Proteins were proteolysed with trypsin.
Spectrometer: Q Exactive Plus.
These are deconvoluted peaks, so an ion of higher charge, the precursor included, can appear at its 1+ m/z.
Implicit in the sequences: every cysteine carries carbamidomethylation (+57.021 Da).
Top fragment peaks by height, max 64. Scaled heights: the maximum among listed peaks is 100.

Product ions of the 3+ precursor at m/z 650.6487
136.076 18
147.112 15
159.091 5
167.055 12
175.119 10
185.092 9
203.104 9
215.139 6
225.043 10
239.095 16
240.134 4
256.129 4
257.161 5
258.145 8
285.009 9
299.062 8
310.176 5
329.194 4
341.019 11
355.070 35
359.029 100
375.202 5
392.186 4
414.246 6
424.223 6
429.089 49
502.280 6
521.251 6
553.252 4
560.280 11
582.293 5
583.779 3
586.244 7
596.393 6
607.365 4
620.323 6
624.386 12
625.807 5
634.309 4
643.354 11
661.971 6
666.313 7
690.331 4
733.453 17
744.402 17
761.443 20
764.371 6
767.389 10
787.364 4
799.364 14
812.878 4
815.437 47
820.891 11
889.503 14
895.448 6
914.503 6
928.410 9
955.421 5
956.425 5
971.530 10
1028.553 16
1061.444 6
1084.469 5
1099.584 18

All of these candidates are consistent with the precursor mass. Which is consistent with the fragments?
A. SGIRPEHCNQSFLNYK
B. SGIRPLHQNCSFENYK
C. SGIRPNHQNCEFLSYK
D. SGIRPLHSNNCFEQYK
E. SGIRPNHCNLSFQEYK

B, i.e. SGIRPLHQNCSFENYK. b and y ions matched: 6 for A, 14 for B, 5 for C, 7 for D and 5 for E.

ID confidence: confident
Peaks accounted for: 136.08 -> Imm-Y | 147.11 -> y_1 | 240.13 -> b_3-18 | 258.15 -> b_3 | 310.18 -> y_2 | 414.25 -> b_4 | 424.22 -> y_3 | 502.28 -> b_9^2 | 582.29 -> b_10^2 | 586.24 -> y_9-18^2 | 596.39 -> a_6 | 607.37 -> b_6-17 | 624.39 -> b_6 | 625.81 -> b_11^2 | 690.33 -> b_12-18^2 | 733.45 -> a_7 | 761.44 -> b_7 | 787.36 -> y_6 | 820.89 -> b_14^2 | 889.50 -> b_8 | 1061.44 -> y_8